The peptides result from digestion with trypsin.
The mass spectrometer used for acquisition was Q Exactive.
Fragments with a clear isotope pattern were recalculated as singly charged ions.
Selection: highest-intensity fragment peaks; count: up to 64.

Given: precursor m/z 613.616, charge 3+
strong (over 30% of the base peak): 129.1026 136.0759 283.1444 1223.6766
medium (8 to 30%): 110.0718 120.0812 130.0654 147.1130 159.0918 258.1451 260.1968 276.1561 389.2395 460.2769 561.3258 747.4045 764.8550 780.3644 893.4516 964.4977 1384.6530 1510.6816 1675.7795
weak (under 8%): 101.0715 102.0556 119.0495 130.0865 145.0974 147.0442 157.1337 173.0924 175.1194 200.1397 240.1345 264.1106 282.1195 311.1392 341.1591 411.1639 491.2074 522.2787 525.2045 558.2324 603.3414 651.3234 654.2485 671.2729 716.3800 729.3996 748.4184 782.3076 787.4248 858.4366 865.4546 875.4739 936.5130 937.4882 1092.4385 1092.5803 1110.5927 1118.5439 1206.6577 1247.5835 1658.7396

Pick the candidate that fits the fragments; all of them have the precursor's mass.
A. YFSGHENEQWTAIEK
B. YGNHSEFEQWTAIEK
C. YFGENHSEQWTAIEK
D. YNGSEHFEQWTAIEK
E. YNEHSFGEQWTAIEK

Choice A, YFSGHENEQWTAIEK. In terms of matched b and y ions, the counts are 13 for A, 9 for B, 11 for C, 9 for D and 9 for E.

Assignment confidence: firm
What each peak is:
- 136.0759: Imm-Y
- 283.1444: a(2)
- 129.1026: y(1)-H2O
- 120.0812: Imm-F
- 561.3258: y(5)
- 159.0918: Imm-W
- 147.1130: y(1)
- 258.1451: y(2)-H2O
- 110.0718: Imm-H
- 276.1561: y(2)
- 747.4045: y(6)
- 764.8550: y(13)++
- 1384.6530: y(11)
- 460.2769: y(4)
- 1510.6816: y(13)-H2O
- 1675.7795: y(14)
- 389.2395: y(3)
- 282.1195: internal-SGH
- 311.1392: b(2)
- 130.0865: y(1)-NH3
- 1247.5835: y(10)
- 102.0556: Imm-E
- 101.0715: Imm-Q
- 1118.5439: y(9)
- 1658.7396: y(14)-NH3
- 411.1639: internal-SGHE
- 173.0924: internal-TA
- 1092.4385: b(9)
- 858.4366: y(7)-NH3
- 558.2324: internal-NEQW
- 729.3996: y(6)-H2O
- 145.0974: internal-TA-CO
- 264.1106: internal-SGH-H2O